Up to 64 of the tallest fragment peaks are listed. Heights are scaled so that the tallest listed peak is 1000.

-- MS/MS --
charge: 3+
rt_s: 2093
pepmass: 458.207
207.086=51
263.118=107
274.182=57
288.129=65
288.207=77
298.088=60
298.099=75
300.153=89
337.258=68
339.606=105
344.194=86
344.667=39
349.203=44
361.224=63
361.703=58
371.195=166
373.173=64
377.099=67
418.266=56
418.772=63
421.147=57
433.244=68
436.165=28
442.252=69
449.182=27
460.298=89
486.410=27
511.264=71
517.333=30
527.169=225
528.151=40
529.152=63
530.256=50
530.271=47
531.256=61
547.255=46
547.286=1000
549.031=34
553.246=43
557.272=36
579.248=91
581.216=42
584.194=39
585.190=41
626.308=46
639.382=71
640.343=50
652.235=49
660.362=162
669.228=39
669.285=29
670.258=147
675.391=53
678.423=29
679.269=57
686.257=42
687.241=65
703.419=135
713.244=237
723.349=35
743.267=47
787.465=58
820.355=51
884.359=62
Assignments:
y2: 274.182
y3: 361.224
y5: 547.286
y6: 660.362
b2: 298.099
b4: 527.169
b5: 713.244
y3-NH3: 344.194
y5-NH3: 530.256
GESV internal: 373.173
Interpretation: C[+57.0215]HNDWLGESVR (prob. 99%)
Chemical formula: C57H85N19O19S
Monoisotopic mass: 1371.5990 Da
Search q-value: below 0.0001
Taxon: Flavobacterium johnsoniae
Precursor neutral mass: 1371.599 Da

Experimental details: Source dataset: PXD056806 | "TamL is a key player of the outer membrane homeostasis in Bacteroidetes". Species sampled: Flavobacterium johnsoniae. The study asks what the TamA-like lipoprotein TamL does in the Bacteroidota Flavobacterium johnsoniae, using an IPTG-controlled TamL depletion strain. Cells were grown with IPTG (TamL expressed) or without it (TamL depleted), and outer membrane fractions and outer membrane vesicles were compared by label-free proteomics, with lipidomics and pull-downs as further analyses. Sample conditions: medium: CYE medium. The digesting enzyme was trypsin. Mass spectrometer: timsTOF Pro.